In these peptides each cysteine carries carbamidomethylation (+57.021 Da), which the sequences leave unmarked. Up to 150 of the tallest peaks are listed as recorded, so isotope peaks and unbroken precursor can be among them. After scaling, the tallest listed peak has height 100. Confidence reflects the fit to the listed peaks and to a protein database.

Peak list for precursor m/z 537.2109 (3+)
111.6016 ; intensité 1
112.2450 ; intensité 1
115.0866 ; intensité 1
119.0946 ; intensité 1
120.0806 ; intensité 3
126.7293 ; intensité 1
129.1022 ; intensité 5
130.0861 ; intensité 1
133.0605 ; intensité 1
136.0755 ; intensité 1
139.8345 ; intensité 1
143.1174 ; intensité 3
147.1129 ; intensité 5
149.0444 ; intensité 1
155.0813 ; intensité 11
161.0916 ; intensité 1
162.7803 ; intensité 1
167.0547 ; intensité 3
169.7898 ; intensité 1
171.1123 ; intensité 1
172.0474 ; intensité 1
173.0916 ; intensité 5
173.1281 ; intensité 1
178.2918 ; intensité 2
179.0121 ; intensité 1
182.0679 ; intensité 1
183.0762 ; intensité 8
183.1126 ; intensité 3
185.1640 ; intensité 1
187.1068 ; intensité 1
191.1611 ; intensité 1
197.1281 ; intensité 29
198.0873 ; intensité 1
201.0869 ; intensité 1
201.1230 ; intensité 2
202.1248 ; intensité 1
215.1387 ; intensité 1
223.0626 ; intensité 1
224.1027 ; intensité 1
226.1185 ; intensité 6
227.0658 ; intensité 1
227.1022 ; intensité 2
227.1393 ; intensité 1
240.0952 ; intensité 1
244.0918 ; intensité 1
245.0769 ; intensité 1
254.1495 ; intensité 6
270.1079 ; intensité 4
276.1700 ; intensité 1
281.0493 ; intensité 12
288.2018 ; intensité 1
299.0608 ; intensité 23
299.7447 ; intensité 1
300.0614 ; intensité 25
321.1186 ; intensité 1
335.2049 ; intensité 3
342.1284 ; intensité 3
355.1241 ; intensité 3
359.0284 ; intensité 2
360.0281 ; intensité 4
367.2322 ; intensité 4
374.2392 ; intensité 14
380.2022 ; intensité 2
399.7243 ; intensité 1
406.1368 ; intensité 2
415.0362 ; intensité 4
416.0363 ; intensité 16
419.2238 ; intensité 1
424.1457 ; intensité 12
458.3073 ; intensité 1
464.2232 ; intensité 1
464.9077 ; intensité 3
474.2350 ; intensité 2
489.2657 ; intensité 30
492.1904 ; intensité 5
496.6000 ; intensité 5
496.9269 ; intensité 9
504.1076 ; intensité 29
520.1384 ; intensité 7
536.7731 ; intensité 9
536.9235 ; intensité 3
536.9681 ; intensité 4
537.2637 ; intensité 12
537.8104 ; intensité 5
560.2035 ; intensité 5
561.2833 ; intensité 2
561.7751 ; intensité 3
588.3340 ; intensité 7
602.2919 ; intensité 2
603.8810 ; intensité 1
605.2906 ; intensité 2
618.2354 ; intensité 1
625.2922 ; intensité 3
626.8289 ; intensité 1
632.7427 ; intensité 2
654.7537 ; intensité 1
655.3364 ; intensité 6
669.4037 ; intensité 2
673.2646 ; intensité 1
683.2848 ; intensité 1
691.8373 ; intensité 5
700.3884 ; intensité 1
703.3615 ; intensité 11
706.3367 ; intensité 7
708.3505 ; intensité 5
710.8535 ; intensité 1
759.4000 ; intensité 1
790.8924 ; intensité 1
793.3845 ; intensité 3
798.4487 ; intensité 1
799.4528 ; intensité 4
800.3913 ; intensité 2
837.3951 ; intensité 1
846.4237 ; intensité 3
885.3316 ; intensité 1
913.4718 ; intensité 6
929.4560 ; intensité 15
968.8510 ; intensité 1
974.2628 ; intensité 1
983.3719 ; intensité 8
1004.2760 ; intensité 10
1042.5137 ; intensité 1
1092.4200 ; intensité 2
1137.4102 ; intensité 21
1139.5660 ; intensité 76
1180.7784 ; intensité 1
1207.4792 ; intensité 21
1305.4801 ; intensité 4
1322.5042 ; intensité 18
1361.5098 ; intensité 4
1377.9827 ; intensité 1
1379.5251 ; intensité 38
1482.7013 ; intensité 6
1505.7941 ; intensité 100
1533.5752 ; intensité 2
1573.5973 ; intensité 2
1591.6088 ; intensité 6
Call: EASDPQPEDVDGGLK with an iron(III) ion in place of three protons (+52.911 Da); the site is not settled (strong)
Peak identities:
| m/z | ion |
|---|---|
| 147.1129 | y1 |
| 374.2392 | y4 |
| 489.2657 | y5 |
| 588.3340 | y6 |
| 703.3615 | y7 |
| 1207.4792 | y11 |
| 1322.5042 | y12 |
| 201.0869 | b2 |
| 129.1022 | y1-H2O |
| 130.0861 | y1-NH3 |
| 1092.4200 | y10-H2O |
| 1305.4801 | y12-NH3 |
| 183.0762 | b2-H2O |
| 270.1079 | b3-H2O |
| 1004.2760 | b9-H2O |
| 173.0916 | a2 |

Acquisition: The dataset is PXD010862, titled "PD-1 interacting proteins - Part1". Origin (species): Mus musculus. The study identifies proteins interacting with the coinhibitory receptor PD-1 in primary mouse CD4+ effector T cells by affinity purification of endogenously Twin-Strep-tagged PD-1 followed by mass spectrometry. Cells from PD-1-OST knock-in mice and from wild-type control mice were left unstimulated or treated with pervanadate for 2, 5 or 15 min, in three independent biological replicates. Peptides were generated by digestion with trypsin. MS/MS acquired on Orbitrap Fusion Lumos. Fragment peaks have been charge-reduced to 1+ wherever their charge could be determined.